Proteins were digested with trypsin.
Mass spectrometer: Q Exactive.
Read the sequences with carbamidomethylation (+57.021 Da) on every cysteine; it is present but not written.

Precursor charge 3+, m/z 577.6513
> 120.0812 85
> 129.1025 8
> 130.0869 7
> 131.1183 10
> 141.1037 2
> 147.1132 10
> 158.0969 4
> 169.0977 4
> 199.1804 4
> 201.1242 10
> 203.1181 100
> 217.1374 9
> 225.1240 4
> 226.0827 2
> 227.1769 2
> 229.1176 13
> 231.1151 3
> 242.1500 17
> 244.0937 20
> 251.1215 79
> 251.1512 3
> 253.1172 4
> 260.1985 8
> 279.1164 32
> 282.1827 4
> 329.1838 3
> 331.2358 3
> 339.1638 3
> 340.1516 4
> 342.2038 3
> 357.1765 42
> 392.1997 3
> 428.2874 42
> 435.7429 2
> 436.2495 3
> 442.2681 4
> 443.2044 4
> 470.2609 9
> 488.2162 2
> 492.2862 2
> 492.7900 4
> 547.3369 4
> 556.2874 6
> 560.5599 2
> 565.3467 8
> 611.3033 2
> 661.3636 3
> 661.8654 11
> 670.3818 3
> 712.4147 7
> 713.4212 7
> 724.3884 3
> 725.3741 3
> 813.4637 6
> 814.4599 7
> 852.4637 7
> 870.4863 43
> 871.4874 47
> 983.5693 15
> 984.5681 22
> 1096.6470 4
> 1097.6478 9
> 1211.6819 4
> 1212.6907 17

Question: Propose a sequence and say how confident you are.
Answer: FMLQDLLGTFHPALK
Certainty: 99%

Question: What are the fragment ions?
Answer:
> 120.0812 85 immonium F
> 129.1025 8 y1-H2O
> 130.0869 7 y1-NH3
> 131.1183 10 n/a
> 141.1037 2 PA-CO internal
> 147.1132 10 y1
> 158.0969 4 n/a
> 169.0977 4 PA internal
> 199.1804 4 LL-CO internal
> 201.1242 10 DL-CO internal
> 203.1181 100 n/a
> 217.1374 9 n/a
> 225.1240 4 n/a
> 226.0827 2 n/a
> 227.1769 2 LL internal
> 229.1176 13 DL internal
> 231.1151 3 n/a
> 242.1500 17 LQ internal
> 244.0937 20 QD internal
> 251.1215 79 a2
> 251.1512 3 n/a
> 253.1172 4 n/a
> 260.1985 8 y2
> 279.1164 32 b2
> 282.1827 4 PAL internal
> 329.1838 3 n/a
> 331.2358 3 y3
> 339.1638 3 n/a
> 340.1516 4 n/a
> 342.2038 3 DLL internal
> 357.1765 42 LQD internal
> 392.1997 3 b3
> 428.2874 42 y4
> 435.7429 2 y8^2+
> 436.2495 3 n/a
> 442.2681 4 n/a
> 443.2044 4 GTFH internal
> 470.2609 9 LQDL internal
> 488.2162 2 MLQD internal
> 492.2862 2 y9^2+
> 492.7900 4 n/a
> 547.3369 4 n/a
> 556.2874 6 n/a
> 560.5599 2 n/a
> 565.3467 8 y5
> 611.3033 2 n/a
> 661.3636 3 y12-H2O^2+
> 661.8654 11 y12-NH3^2+
> 670.3818 3 n/a
> 712.4147 7 y6
> 713.4212 7 n/a
> 724.3884 3 n/a
> 725.3741 3 n/a
> 813.4637 6 y7
> 814.4599 7 n/a
> 852.4637 7 n/a
> 870.4863 43 y8
> 871.4874 47 y8 iso1
> 983.5693 15 y9
> 984.5681 22 n/a
> 1096.6470 4 y10
> 1097.6478 9 n/a
> 1211.6819 4 y11
> 1212.6907 17 n/a

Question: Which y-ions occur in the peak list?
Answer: y1, y2, y3, y4, y5, y6, y7, y8, y9, y10 and y11.

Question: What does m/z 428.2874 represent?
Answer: m/z 428.2874 is assigned as y4, that is, the last 4 residues (PALK), charge 1+.

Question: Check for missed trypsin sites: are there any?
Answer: Zero missed sites.

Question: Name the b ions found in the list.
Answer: b2 and b3.